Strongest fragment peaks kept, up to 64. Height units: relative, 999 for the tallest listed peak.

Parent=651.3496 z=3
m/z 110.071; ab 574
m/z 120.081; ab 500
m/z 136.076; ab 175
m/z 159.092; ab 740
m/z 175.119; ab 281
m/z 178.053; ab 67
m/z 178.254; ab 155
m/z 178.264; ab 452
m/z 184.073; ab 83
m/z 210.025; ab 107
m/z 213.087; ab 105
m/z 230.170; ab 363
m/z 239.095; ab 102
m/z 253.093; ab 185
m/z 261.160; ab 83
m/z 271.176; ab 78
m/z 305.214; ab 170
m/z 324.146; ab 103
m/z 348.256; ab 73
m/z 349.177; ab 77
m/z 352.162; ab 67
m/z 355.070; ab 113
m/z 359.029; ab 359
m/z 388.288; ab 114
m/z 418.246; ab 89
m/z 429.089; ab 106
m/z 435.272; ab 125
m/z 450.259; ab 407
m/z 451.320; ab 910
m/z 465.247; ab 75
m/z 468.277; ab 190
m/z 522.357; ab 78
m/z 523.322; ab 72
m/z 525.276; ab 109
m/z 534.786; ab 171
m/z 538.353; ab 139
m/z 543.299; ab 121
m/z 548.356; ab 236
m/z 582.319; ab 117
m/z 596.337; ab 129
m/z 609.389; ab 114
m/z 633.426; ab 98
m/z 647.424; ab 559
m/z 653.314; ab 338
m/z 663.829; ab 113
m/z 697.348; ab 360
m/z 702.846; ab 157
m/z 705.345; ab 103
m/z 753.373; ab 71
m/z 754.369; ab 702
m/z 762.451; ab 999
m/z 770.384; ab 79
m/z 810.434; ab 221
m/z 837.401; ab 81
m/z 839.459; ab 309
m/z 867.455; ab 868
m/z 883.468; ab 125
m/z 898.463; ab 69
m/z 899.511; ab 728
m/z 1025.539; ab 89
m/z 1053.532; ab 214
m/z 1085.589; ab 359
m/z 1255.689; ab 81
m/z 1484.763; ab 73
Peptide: (tmtpro)-YNDGLWHDVIFIR
Confidence: 0.99
Formula: C86[13C]7H135N21[15N]2O23
Calculated mass: 1951.0277 Da
Explained intensity: 68%
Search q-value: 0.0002
Precursor neutral mass: 1951.027 Da
Order not shown by the fragments: F11-I12
Peaks accounted for: H immonium = 110.07, F immonium = 120.08, Y immonium = 136.08, W immonium = 159.09, y1 = 175.12, internal-HD = 253.09, internal-IF = 261.16, y2-NH3 = 271.18, tag ion = 305.21, internal-WH = 324.15, internal-HDV = 352.16, y3-NH3 = 418.25, y3 = 435.27, y7 2+ = 450.26, internal-HDVI = 465.25, b1 = 468.28, y8-NH3 2+ = 534.79, y8 2+ = 543.30, y4 = 548.36, b2 = 582.32, y5 = 647.42, b8 2+ = 653.31, b3 = 697.35, b9 2+ = 702.85, b4 = 754.37, y6 = 762.45, a5 = 839.46, b5 = 867.46, y7 = 899.51, a6 = 1025.54, b6 = 1053.53, y8 = 1085.59, y10 = 1255.69, y12 = 1484.76

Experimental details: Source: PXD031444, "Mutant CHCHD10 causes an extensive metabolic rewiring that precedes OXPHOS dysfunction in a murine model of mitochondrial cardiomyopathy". Organism(s): Mus musculus. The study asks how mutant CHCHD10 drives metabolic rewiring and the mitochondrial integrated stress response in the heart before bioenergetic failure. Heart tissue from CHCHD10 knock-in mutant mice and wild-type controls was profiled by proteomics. Sample details: material: heart. Digestion was done with trypsin. Fragmentation was carried out by HCD, with Orbitrap Fusion Lumos as the instrument.